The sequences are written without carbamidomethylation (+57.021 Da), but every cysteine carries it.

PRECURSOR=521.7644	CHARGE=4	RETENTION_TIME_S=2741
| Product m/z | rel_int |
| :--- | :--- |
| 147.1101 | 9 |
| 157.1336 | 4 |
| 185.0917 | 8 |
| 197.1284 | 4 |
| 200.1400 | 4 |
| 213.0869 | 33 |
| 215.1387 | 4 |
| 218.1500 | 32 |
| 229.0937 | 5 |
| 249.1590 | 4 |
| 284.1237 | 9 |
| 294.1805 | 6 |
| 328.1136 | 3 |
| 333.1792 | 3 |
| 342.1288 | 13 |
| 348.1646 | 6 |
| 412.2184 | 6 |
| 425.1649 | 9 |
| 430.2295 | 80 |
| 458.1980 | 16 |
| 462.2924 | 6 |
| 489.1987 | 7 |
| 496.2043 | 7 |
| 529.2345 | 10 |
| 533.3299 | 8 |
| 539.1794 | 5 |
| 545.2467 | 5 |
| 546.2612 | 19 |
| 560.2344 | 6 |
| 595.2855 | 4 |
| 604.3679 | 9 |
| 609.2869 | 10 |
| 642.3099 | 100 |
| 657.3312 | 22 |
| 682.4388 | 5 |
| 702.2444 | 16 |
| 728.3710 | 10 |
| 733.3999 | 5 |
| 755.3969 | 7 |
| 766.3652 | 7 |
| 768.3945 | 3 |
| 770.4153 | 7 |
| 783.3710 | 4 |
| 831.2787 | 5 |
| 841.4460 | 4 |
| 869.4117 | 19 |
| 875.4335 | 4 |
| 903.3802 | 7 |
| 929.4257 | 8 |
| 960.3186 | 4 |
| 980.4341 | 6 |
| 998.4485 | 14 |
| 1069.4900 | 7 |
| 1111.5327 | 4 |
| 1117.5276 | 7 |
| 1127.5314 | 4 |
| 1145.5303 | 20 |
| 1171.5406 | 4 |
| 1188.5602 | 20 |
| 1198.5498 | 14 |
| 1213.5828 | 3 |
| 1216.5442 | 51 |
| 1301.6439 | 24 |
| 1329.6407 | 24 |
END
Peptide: REGDAKPDEFAIIPDPDAK
Assignment confidence: 99%
PTMs: none
Molecular formula: C91H142N24O32
Error: +3.0 ppm
Intensity explained: 75%
Bonds covered: 14 of 18
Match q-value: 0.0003
Protein match: Uncharacterized protein (SMACR_00628, A0A8S8ZR78)
Position in protein: 76-94
Protein's organism: Sordaria macrospora
Peptide ends: one end was not made by the enzyme
Ion assignments: 147.11: y1, 218.15: y2, 333.18: y3, 430.23: y4, 545.25: y5, 642.31: y6, 755.40: y7, 458.20: b4, 529.23: b5, 657.33: b6, 869.41: b8, 998.45: b9, 1145.53: b10, 1216.54: b11, 1329.64: b12, 200.14: y2-H2O, 412.22: y4-H2O, 980.43: b9-H2O, 1127.53: b10-H2O, 1198.55: b11-H2O, 1117.53: a10, 1188.56: a11, 1301.64: a12, 185.09: internal PD-CO, 213.09: internal PD, 284.12: internal PDA, 328.11: internal DPD, 342.13: internal PDE, 425.16: internal PDPD, 489.20: internal PDEF, 496.20: internal PDPDA, 560.23: internal PDEFA

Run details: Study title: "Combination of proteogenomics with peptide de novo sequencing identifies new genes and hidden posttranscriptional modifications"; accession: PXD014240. Derived from Sordaria macrospora. The sample: strain: R19027 (wild type); genotype: wild type; genome: PRJNA391581; material: mycelium; time: 7 days; medium: BMM liquid medium; method: trypsin digestion, pH 8. Proteins were subjected to digestion with trypsin.